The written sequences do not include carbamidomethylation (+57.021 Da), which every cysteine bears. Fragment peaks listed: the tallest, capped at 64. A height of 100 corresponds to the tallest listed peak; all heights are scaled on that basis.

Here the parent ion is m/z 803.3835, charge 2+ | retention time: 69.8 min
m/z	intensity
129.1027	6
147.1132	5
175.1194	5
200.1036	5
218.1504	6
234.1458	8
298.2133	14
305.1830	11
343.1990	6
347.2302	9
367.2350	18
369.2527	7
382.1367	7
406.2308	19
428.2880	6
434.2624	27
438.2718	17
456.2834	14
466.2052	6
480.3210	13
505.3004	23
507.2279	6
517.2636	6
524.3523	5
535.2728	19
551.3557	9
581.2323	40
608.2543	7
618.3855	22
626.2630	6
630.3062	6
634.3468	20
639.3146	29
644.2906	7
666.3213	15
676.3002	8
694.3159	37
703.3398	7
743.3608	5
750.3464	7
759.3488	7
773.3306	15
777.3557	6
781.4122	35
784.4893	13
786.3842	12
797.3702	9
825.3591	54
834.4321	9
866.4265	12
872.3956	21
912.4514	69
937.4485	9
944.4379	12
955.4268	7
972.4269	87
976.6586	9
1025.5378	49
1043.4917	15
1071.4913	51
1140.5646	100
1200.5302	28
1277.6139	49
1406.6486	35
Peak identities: 147.11: y1, 218.15: y2, 305.18: y3, 406.23: y4, 535.27: y5, 634.35: y6, 781.41: y7, 912.45: y8, 1025.54: y9, 1140.56: y10, 1277.61: y11, 639.31: y11++, 200.10: b2, 466.21: b4, 581.23: b5, 694.32: b6, 825.36: b7, 972.43: b8, 1071.49: b9, 1200.53: b10, 129.10: y1-H2O, 517.26: y5-H2O, 630.31: y11-H2O++, 759.35: y13-NH3++, 676.30: b6-H2O, 666.32: a6, 944.44: a8, 382.14: int. EHD, 507.23: int. DIMF
Match: AQEHDIMFVETSAK [0.99]
Modifications: none | Calculated monoisotopic mass: 1604.7505 Da | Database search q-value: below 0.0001

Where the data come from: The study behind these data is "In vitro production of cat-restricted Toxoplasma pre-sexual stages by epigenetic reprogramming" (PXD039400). Species listed for the study: Homo sapiens and Toxoplasma gondii RH. Experimental condition: strain: RH AP2XII-1 mAID / AP2XI-2 mAID; material: infected human foreskin fibroblast cells; genotype: AP2XII-1 and AP2XI-2 conditional double knockdown (auxin-inducible degron); treatment: indole-3-acetic acid (AP2 depletion); time: 48 h; medium: DMEM with 10% fetal bovine serum. Proteolysis was carried out with trypsin. Tandem mass spectra were obtained on Q Exactive HF.